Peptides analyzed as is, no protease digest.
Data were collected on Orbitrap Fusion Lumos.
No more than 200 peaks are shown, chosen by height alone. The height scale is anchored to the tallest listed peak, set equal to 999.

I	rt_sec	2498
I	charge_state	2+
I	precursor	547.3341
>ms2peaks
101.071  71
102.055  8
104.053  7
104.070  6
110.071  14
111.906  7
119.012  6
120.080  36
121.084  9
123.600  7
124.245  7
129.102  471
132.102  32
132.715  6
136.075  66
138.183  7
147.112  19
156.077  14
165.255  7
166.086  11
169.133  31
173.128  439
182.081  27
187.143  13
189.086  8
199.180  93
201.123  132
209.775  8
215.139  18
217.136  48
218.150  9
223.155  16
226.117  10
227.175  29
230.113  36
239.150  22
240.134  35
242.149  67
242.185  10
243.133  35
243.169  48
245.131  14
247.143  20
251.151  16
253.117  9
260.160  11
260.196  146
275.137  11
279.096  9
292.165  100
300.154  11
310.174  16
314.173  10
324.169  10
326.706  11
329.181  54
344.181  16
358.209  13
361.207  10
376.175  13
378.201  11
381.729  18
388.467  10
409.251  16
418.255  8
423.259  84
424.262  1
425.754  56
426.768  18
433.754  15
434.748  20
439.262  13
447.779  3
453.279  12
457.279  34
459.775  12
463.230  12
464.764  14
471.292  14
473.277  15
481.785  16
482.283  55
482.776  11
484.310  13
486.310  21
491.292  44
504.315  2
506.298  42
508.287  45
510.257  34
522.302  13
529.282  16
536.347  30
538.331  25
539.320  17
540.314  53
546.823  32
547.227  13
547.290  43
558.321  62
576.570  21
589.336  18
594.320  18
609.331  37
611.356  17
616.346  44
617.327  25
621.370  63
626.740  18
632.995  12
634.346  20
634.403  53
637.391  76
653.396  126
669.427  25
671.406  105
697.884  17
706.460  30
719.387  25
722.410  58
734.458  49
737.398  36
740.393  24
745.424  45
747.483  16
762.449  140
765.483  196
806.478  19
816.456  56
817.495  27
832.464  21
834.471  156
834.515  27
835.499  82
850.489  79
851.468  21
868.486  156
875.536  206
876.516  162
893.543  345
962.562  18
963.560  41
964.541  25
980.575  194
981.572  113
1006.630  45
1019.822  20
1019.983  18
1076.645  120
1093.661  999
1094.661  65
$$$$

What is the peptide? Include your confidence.
SLQKTIYKL (confidence 99%)

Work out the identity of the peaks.
imm Q 101.071; y(1) 132.102; imm Y 136.075; a(2) 173.128; b(2) 201.123; y(2)-H2O 242.185; y(2)-NH3 243.169; y(4)-NH3 2+ 260.160; y(2) 260.196; b(3) 329.181; int. QKT 358.209; int. TIY 378.201; y(3) 423.259; y(3) isotope 424.262; b(4)-H2O 439.262; b(4) 457.279; int. LQKT 471.292; b(8)-NH3 2+ 473.277; b(8) 2+ 481.785; int. KTIY 506.298; y(4) 536.347; parent-H2O 2+ 538.331; b(5)-H2O 540.314; b(5) 558.321; y(5) 637.391; b(6)-H2O 653.396; b(6) 671.406; y(6) 765.483; a(7) 806.478; b(7)-H2O 816.456; b(7) 834.471; y(7)-H2O 875.536; y(7)-NH3 876.516; y(7) 893.543; b(8) 962.562; y(8) 1006.630; parent 1093.661; parent isotope 1094.661